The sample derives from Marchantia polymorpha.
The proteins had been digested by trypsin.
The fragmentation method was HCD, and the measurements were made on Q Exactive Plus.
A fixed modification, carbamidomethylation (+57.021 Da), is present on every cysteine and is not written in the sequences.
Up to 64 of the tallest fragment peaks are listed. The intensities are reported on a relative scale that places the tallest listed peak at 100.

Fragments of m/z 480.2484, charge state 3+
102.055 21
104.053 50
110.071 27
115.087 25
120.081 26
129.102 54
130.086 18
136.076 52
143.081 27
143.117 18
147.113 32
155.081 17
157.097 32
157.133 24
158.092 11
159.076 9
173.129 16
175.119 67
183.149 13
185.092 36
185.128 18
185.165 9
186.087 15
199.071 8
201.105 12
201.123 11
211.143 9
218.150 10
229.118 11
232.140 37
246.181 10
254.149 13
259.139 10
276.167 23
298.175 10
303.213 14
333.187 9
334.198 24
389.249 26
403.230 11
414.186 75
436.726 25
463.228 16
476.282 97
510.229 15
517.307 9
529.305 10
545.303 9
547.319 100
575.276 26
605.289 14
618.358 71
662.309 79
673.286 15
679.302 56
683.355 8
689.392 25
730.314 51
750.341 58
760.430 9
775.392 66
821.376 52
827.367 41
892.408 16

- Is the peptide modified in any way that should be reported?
  None.

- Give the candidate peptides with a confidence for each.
  KGNYSEAAAASLTR
Assignment confidence: confident, 99%
Next best: none close

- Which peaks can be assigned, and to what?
  102.055: immonium E
115.087: int(AA-CO)
136.076: immonium Y
143.081: int(AA)
158.092: y1-NH3
159.076: int(AS)
173.129: int(SL-CO)
175.119: y1
201.123: int(SL)
259.139: y2-NH3
276.167: y2
389.249: y3
436.726: y9-NH3 2+
463.228: b4
476.282: y4
529.305: y5-H2O
547.319: y5
618.358: y6
679.302: b6
689.392: y7
750.341: b7
760.430: y8
821.376: b8
892.408: b9

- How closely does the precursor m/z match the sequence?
  Compared with the calculated m/z (480.2477), the error amounts to +1.5 ppm.

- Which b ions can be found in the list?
  b4, b6, b7, b8 and b9.